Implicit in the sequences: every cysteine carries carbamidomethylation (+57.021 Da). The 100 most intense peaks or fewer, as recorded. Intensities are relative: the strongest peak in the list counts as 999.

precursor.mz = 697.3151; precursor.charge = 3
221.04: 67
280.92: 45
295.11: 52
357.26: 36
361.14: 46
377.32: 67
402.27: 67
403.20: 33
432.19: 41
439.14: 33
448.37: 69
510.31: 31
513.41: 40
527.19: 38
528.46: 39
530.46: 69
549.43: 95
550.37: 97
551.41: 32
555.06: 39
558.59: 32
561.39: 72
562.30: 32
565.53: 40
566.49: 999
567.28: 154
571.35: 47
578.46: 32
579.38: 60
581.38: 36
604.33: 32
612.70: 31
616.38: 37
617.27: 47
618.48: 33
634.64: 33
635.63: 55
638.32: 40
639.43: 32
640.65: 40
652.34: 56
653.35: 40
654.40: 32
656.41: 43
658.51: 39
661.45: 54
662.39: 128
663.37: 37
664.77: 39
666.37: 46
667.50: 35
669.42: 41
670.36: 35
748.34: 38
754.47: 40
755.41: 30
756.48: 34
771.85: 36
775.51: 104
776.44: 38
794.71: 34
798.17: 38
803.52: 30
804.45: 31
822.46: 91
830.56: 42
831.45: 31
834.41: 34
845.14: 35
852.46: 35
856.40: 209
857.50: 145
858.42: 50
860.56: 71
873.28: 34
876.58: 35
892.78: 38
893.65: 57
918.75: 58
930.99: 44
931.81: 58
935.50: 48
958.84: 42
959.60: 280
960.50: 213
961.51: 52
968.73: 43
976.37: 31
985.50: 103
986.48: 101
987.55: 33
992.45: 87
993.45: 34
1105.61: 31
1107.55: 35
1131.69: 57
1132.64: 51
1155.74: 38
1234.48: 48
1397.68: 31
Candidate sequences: {"NDMAFQDIGIEYYQFVH": "near certain, 99%"}
Mods: none
Formula: C96H132N22O29S
Matched intensity: 18%
Bonds covered: 11 of 16
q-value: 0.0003
From protein: Hydroxymethylglutaryl-coenzyme A synthase N-terminal domain-containing protein (TCDM_09531, V5B9Q1)
Location: 483-499
Observed mass: 2088.923 Da
Residues whose order the peaks leave open: N1-M3, Q6-D7, F15-H17
What each peak is:
b3 361.14
y3 402.27
b4 432.19
y4 530.46
b5 579.38
b7 822.46
y6 856.40
y6 isotope 857.50
b8 935.50
y7 985.50
b9 992.45
b9 isotope 993.45
b10 1105.61
y9 1155.74
b11 1234.48
b12 1397.68

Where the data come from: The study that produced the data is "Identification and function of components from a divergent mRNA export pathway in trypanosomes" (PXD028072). The sample originates from Trypanosoma cruzi Dm28c. Conditions of this sample: strain: Dm28c; genotype: wild type. The peptides come from proteins digested with trypsin. The instrument used was LTQ Orbitrap XL ETD. Fragment masses are of low resolution, good to about 0.5 m/z.